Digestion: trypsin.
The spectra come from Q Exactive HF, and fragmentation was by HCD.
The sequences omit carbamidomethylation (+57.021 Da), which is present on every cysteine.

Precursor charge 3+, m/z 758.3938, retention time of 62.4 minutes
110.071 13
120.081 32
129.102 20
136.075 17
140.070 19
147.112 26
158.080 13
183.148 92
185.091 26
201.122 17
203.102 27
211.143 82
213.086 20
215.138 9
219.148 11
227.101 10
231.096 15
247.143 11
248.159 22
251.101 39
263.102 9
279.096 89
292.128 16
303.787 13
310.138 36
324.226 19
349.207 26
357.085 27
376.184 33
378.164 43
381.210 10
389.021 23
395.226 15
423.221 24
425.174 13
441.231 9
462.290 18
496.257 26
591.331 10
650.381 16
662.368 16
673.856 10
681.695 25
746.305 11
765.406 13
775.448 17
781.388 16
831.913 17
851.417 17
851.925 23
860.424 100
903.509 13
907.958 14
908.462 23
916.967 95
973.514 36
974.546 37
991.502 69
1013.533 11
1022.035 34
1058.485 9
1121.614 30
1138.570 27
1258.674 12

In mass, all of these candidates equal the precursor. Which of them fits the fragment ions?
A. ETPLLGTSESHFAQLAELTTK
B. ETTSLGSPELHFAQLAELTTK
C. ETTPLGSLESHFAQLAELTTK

Answer: A

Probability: 99%
What each peak is:
110.071  imm H
120.081  imm F
129.102  y_1-18
147.112  y_1
183.148  int(PL-28)
203.102  a_2
211.143  int(PL)
213.086  b_2-18
215.138  int(LT)
231.096  b_2
248.159  y_2
310.138  b_3-18
324.226  int(PLL)
349.207  y_3
423.221  b_4-18
441.231  b_4
462.290  y_4
591.331  y_5
662.368  y_6
681.695  y_19(3+)
775.448  y_7
781.388  y_14(2+)
831.913  y_15(2+)
851.417  y_16-18(2+)
851.925  y_16-18(2+)+i
860.424  y_16(2+)
903.509  y_8
907.958  y_17-18(2+)
908.462  y_17-17(2+)
916.967  y_17(2+)
973.514  y_18(2+)
974.546  y_9
1022.035  y_19(2+)
1121.614  y_10
1258.674  y_11